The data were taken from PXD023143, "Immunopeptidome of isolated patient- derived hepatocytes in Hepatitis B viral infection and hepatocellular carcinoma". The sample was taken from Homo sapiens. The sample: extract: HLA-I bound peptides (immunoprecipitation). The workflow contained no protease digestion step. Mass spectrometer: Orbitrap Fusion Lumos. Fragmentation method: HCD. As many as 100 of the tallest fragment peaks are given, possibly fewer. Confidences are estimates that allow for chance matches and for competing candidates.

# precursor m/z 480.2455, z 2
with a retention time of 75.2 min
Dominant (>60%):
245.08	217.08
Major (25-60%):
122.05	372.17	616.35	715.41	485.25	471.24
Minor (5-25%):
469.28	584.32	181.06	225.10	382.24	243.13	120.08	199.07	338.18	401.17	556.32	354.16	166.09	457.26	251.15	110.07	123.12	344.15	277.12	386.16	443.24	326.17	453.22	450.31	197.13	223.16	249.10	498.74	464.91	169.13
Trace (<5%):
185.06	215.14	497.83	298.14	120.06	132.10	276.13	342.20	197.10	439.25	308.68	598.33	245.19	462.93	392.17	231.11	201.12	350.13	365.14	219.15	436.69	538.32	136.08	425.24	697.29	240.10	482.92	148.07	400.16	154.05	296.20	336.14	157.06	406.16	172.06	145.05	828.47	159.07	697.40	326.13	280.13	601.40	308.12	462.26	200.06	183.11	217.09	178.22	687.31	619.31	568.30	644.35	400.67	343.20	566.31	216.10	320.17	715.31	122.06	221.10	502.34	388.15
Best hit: DEVFSHIL (99%)
Theoretical neutral mass: 958.4760 Da
Precursor mass error: +0.5 ppm
Explained intensity: 58%
Bonds covered: 6 of 7
Taxon: Homo sapiens
Precursor neutral mass: 958.476 Da
Residues the ladder does not order: D1-E2
Fragment annotation: 245.08 b2 | 217.08 a2 | 372.17 internal FSH | 616.35 y5 | 715.41 y6 | 485.25 internal FSHI | 471.24 precursor-H2O++ | 469.28 y4 | 225.10 internal SH | 382.24 y3 | 120.08 imm F | 338.18 internal SHI | 354.16 internal FSH-H2O | 251.15 internal HI | 110.07 imm H | 344.15 b3 | 223.16 internal HI-CO | 132.10 y1 | 197.10 internal SH-CO | 308.68 y5++ | 598.33 y5-H2O | 245.19 y2 | 697.29 b6-H2O | 697.40 y6-H2O | 326.13 b3-H2O | 687.31 a6 | 320.17 internal SHI-H2O | 715.31 b6